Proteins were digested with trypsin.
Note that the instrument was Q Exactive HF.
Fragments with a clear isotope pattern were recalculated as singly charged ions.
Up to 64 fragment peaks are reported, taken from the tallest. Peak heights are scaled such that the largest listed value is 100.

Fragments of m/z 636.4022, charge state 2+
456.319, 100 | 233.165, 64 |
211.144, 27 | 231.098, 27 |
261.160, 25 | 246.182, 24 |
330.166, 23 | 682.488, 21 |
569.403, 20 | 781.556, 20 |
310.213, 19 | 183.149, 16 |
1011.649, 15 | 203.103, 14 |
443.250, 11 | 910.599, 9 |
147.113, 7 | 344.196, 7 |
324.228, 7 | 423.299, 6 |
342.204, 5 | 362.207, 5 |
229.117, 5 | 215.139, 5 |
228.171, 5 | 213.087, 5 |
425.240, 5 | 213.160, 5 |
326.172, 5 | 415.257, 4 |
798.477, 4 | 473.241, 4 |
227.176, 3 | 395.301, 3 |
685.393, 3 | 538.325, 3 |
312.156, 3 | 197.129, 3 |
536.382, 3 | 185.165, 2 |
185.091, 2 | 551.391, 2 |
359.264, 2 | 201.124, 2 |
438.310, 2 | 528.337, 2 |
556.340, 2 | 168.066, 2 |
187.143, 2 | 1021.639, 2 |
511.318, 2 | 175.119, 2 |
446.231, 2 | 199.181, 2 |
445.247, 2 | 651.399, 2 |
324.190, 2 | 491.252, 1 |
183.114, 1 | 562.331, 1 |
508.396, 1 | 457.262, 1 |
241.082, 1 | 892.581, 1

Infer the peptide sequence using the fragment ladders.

Precursor m/z 636.4022 at 2+ works out to 1270.790 Da neutral mass.

Reading the y ions from the C-terminus, with water plus a proton (19.018) as the start:
y1 147.113: +128.095 = K
y2 246.182: +99.069 = V
y3 359.264: +113.082 = L/I
y4 456.319: +97.055 = P
y5 569.403: +113.084 = L/I
y6 682.488: +113.085 = L/I
y7 781.556: +99.068 = V
y8 910.599: +129.043 = E
y9 1011.649: +101.050 = T
Remainder from the last y ion to MH+: 260.15 = perhaps F + L/I (order unknown)

Take a proton (1.007) as the start and read the b series from the N-terminus:
b2 261.160: +260.153 = perhaps F + L/I (order unknown)
b3 362.207: +101.047 = T
b4 491.252: +129.045 = E

Reading, N- to C-terminus: (260.153 Da)TEVLLPLVK (unresolved stretches are given as masses). Leu and Ile weigh the same, so both are written L.

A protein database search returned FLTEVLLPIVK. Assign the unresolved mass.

260.153 Da is FL, whose residues add up to 260.152.
Its calculated mass is 1270.790 Da, and the precursor gives 1270.790.

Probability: 99%
Assignments:
- 147.113: y1
- 183.149: LP-CO internal
- 185.165: VL-CO internal
- 187.143: LT-CO internal
- 197.129: LT-H2O internal
- 199.181: LL-CO internal
- 201.124: EV-CO internal
- 203.103: TE-CO internal
- 211.144: LP internal
- 213.087: TE-H2O internal
- 213.160: VL internal
- 215.139: LT internal
- 227.176: LL internal
- 228.171: y2-H2O
- 229.117: EV internal
- 231.098: TE internal
- 233.165: a2
- 246.182: y2
- 261.160: b2
- 310.213: PIV internal
- 312.156: TEV-H2O internal
- 324.190: EVL-H2O internal
- 324.228: LLP internal
- 330.166: TEV internal
- 342.204: EVL internal
- 344.196: b3-H2O
- 359.264: y3
- 362.207: b3
- 423.299: VLLP internal
- 438.310: y4-H2O
- 443.250: LTEV internal
- 456.319: y4
- 473.241: b4-H2O
- 491.252: b4
- 569.403: y5
- 682.488: y6
- 685.393: b6-H2O
- 781.556: y7
- 798.477: b7-H2O
- 892.581: y8-H2O
- 910.599: y8
- 1011.649: y9